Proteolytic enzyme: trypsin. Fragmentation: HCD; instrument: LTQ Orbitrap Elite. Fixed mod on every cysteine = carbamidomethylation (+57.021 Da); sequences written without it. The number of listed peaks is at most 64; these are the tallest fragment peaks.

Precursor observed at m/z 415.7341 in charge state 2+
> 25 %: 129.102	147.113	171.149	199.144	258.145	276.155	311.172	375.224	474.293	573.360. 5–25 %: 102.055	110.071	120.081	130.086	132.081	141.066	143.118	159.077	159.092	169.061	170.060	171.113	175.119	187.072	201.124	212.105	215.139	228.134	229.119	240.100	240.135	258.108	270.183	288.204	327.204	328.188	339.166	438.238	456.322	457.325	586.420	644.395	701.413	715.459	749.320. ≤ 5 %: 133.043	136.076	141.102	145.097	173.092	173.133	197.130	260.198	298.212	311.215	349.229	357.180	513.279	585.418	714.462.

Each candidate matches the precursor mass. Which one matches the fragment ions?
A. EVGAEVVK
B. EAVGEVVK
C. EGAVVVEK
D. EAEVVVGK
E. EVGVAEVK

Answer: C
b and y ions that find a matching peak: 5 for A, 4 for B, 10 for C, 2 for D and 4 for E.

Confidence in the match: 99%
Identified fragments: 474.293 -> y4, 375.224 -> y3, 147.113 -> y1, 276.155 -> y2, 129.102 -> y1-H2O, 258.145 -> y2-H2O, 199.144 -> int. VV, 171.149 -> int. VV-CO, 573.360 -> y5, 169.061 -> b2-H2O, 339.166 -> b4-H2O, 143.118 -> int. AV-CO, 102.055 -> a1, 130.086 -> y1-NH3, 644.395 -> y6, 228.134 -> int. GAV, 187.072 -> b2, 229.119 -> int. VE, 171.113 -> int. AV, 701.413 -> y7, 201.124 -> int. VE-CO, 327.204 -> int. GAVV, 270.183 -> int. AVV, 328.188 -> int. VVE, 240.100 -> b3-H2O, 258.108 -> b3, 159.077 -> a2, 438.238 -> b5-H2O, 298.212 -> int. VVV, 357.180 -> b4